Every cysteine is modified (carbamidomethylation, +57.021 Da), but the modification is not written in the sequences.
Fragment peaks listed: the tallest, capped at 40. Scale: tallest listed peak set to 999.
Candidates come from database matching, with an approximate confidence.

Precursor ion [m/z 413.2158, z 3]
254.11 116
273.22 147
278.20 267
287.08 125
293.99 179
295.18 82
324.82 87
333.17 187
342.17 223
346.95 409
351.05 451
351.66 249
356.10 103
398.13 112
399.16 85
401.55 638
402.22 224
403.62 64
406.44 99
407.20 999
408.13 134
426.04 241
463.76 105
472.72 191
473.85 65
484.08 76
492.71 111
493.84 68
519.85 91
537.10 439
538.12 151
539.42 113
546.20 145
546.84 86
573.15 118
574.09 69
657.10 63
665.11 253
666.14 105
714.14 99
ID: RPATFQQDFK
Conf.: near certain, 99%
Formula: C56H84N16O16; Theoretical neutral mass: 1236.6251 Da; Share of listed intensity explained: 45%; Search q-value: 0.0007
Fragment annotation:
mz,ion
254.11,b2
278.20,b5-18^2
287.08,b5^2
293.99,y2
333.17,y5^2
342.17,b6-18^2
351.05,b6^2
426.04,b4
463.76,b8-18^2
472.72,b8^2
492.71,y8^2
537.10,y4
538.12,y4+i
546.20,b9^2
573.15,b5
665.11,y5
666.14,y5+i

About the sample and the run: The enzyme used for digestion was trypsin. Fragmentation: CID. Low-resolution MS/MS; allow 0.5 m/z on fragment masses.